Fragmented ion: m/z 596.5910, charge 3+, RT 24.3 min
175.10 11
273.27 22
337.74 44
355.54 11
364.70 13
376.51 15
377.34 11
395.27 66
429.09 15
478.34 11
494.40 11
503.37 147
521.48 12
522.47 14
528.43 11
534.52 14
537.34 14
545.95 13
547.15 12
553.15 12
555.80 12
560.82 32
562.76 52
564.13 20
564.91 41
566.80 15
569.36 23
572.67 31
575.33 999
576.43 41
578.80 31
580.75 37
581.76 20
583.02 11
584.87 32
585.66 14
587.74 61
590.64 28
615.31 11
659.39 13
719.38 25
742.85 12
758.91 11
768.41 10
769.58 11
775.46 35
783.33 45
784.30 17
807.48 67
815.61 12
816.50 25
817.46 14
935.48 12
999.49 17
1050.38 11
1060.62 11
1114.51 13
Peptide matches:
#1 (+229.16)-C(+57.02)M(+15.99)MDTDDEVRDR | leaning, 65%
#2 (+229.16)-C(+57.02)MM(+15.99)DTDDEVRDR | doubtful, 35%
The fragments leave the site open.
Taxon: Homo sapiens
Precursor neutral mass: 1786.751 Da
Peak assignments under the best match:
337.74,y5^2
395.27,y6^2
503.37,y8^2
560.82,y9^2
590.64,parent-H2O^3
783.33,b4
784.30,b4 isotope
807.48,b11^2

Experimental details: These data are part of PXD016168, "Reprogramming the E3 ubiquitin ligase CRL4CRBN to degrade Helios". In terms of species, the sample is from Homo sapiens. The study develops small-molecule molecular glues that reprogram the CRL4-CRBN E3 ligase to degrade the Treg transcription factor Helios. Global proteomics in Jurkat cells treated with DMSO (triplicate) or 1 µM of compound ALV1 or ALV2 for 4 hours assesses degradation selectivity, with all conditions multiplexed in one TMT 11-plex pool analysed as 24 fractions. Proteins were digested with trypsin. The fragmentation method was CID, and the measurements were made on Orbitrap Fusion Lumos. MS2 resolution: low (0.5 m/z tolerance).